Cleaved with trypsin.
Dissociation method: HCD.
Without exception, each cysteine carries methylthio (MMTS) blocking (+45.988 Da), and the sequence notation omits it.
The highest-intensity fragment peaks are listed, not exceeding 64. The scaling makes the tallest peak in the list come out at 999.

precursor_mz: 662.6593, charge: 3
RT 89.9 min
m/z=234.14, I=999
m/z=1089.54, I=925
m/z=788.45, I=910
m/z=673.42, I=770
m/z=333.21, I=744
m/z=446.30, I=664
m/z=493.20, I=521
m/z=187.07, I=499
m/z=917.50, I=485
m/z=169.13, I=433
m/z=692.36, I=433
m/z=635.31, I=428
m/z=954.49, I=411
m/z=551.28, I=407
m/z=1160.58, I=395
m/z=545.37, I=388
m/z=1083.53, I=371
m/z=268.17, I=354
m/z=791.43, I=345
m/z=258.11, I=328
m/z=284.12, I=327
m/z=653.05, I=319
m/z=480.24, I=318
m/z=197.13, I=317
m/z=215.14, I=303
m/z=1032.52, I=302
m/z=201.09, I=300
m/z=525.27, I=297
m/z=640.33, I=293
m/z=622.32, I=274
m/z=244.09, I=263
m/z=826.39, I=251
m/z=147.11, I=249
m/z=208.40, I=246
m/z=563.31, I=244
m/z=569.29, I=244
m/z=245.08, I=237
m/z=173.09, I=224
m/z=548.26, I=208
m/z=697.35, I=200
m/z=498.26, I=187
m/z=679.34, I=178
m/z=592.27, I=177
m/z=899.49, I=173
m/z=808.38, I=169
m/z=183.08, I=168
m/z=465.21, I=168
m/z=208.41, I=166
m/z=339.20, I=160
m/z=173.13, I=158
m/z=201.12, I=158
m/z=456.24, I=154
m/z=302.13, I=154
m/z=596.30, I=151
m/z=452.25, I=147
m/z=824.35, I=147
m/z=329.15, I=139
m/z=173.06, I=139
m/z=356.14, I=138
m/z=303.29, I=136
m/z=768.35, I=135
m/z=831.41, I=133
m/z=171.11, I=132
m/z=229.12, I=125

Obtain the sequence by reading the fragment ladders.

The neutral mass is 1984.956 Da for the 3+ precursor at m/z 662.6593.

y series | from C-terminus | start H2O + H+ (19.018):
y1 147.11: +128.09 = K
y2 234.14: +87.03 = S
y3 333.21: +99.07 = V
y4 446.30: +113.09 = L/I
y5 545.37: +99.07 = V
y(n) 673.42: +128.05 = a gap that fits Q, or A + G (order open)
y(n) 788.45: +115.03 = D
y(n) 917.50: +129.05 = E
y(n) 1032.52: +115.02 = D
y(n) 1089.54: +57.02 = G
y(n) 1160.58: +71.04 = A
The last y ion falls 825.38 short of MH+, which corresponds to a stretch of undetermined residues

The b ladder begins at 1.007 (a proton) and is read from the N-terminus:
b2 201.09: +200.08 = a gap that fits A + E (order open)
b3 302.13: +101.04 = T
b5 498.26: +196.13 = a gap that fits P + V (order open)
b6 569.29: +71.03 = A
b7 640.33: +71.04 = A
b8 697.35: +57.02 = G
b9 826.39: +129.04 = E

From these steps alone: (200.08 Da)T(196.13 Da)AAGEAGDED(128.05 Da)VLVSK. Leu and Ile weigh the same, so both are written L.

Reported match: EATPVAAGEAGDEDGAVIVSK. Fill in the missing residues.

200.08 = EA (calculated 200.080)
196.13 = PV (calculated 196.121)
128.05 = GA (calculated 128.059)
Total: 1984.959 Da calculated, 1984.956 Da from the precursor.

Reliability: confident, 99%
Peak annotations:
234.14	y2
1089.54	y11
788.45	y8
673.42	y7
333.21	y3
446.30	y4
187.07	internal-GE
917.50	y9
169.13	internal-PV-CO
551.28	b6-H2O
1160.58	y12
545.37	y5
268.17	internal-PVA
258.11	internal-AGE
284.12	b3-H2O
480.24	b5-H2O
197.13	internal-PV
215.14	y4-NH3++
1032.52	y10
201.09	b2
525.27	internal-PVAAGE
640.33	b7
622.32	b7-H2O
244.09	internal-AGD
826.39	b9
147.11	y1
569.29	b6
245.08	internal-DE
173.09	a2
697.35	b8
498.26	b5
679.34	b8-H2O
899.49	y9-H2O
808.38	b9-H2O
183.08	b2-H2O
339.20	internal-PVAA
302.13	b3
329.15	internal-AAGE
173.06	internal-GD
171.11	internal-VA